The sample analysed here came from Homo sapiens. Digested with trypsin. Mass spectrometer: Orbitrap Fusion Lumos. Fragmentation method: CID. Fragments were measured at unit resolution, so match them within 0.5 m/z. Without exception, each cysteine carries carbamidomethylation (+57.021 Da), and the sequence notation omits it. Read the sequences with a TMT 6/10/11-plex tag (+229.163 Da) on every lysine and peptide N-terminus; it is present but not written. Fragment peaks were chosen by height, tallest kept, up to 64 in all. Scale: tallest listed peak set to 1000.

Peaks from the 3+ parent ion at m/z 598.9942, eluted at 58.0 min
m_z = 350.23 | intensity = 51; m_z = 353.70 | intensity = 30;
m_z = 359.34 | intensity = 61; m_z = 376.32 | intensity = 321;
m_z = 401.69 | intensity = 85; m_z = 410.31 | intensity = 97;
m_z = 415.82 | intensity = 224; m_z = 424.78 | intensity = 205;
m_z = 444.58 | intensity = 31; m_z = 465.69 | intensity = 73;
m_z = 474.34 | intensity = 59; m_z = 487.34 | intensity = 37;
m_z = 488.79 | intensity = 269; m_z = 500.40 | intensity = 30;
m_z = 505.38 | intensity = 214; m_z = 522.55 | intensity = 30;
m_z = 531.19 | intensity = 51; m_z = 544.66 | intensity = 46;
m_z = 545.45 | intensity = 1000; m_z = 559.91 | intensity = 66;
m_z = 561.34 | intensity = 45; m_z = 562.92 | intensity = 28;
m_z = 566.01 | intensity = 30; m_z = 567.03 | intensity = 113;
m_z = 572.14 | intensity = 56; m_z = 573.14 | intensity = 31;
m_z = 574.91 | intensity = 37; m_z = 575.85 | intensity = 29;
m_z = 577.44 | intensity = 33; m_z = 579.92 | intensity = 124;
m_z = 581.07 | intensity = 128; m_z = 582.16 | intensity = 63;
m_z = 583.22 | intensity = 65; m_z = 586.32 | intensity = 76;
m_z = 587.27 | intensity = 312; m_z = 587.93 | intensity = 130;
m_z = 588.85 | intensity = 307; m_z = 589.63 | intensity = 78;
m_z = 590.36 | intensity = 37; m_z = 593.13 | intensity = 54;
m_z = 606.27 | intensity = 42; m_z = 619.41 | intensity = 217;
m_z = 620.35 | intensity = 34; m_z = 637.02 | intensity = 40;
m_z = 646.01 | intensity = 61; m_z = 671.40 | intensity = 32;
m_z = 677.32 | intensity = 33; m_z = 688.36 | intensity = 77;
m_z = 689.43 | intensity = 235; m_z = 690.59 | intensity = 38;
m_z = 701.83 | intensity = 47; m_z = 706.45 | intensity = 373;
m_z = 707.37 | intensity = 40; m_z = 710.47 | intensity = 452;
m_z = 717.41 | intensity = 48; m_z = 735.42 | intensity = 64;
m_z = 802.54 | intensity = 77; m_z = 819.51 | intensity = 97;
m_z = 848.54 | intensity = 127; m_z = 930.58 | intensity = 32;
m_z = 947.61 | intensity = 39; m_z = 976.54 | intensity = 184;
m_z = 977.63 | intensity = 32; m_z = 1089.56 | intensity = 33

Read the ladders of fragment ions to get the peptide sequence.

Given a precursor m/z of 598.9942 and a charge of 3+, the neutral mass equals 1793.961 Da.

Beginning at water plus a proton (19.018), read the y ions from the C-terminus:
y1 376.32: +357.30 = K(+229.16)
y2 505.38: +129.06 = E
y3 619.41: +114.03 = N
y4 706.45: +87.04 = S
y5 819.51: +113.06 = L/I
y6 947.61: +128.10 = Q
Whole peptide (MH+) minus the last y ion: 847.36 = a gap that this step does not resolve

b series from the N-terminal end, starting value H+ (1.007):
b? 561.34: +560.33 = a gap that this step does not resolve
b? 735.42: +174.08 = tentatively S + S
b? 848.54: +113.12 = L/I
b? 976.54: +128.00 = Q
b? 1089.56: +113.02 = L/I

So far the sequence reads <560.33><174.08>LQLSNEK, with masses in place of the unread parts. Mass does not tell L from I, so L stands for either.

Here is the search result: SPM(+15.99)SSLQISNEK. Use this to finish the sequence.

560.33 = (+229.16)-SPM(+15.99) (calculated 560.283)
174.08 = SS (calculated 174.064)
Its calculated mass is 1793.960 Da, and the precursor gives 1793.961.

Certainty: very strong
Fragment assignments:
376.32 → y1
410.31 → y5^2
415.82 → b6-H2O^2
424.78 → b6^2
474.34 → y6^2
487.34 → y2-H2O
488.79 → b7^2
505.38 → y2
545.45 → b8^2
561.34 → b3
579.92 → b9-H2O^2
588.85 → b9^2
619.41 → y3
689.43 → y4-NH3
690.59 → y4-NH3+i
706.45 → y4
710.47 → b11^2
717.41 → b5-H2O
735.42 → b5
802.54 → y5-NH3
819.51 → y5
848.54 → b6
947.61 → y6
976.54 → b7
977.63 → b7+i
1089.56 → b8